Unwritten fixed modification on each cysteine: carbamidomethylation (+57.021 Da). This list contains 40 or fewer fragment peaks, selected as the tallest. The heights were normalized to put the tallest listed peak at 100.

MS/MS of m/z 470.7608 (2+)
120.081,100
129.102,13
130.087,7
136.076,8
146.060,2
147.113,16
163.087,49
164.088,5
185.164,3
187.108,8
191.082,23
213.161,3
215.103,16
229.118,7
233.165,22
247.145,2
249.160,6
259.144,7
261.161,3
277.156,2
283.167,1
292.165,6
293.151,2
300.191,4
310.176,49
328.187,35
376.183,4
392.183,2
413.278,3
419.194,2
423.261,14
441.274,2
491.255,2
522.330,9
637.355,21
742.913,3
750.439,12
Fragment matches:
147.113	y1
310.176	y2
423.261	y3
522.330	y4
637.355	y5
750.439	y6
191.082	b1
419.194	b3
129.102	y1-18
130.087	y1-17
292.165	y2-18
293.151	y2-17
163.087	a1
185.164	int(VI-28)
187.108	int(DV-28)
213.161	int(VI)
215.103	int(DV)
229.118	int(LD)
249.160	int(IY-28)
277.156	int(IY)
328.187	int(LDV)
441.274	int(LDVI)
120.081	Imm-F
136.076	Imm-Y
164.088	a1 M+1
Likeliest peptide: (+43.01)-FLDVIYK, probable
Modified residues: carbamylation on the N-terminus | Calculated mass: 939.5066 Da | Mass error: +0.5 ppm | Backbone bonds with an ion: 6 of 6 | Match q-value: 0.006 | Measured neutral mass: 939.507 Da | Order taken from the database: none

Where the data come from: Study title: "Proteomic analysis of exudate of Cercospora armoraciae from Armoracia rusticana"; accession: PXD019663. In terms of species, the sample is from Cercospora armoraciae. The sample: material: hyphal exudate droplets; medium: potato dextrose agar; time: 20 days growth. Digest: trypsin. Instrument = Orbitrap Fusion Lumos.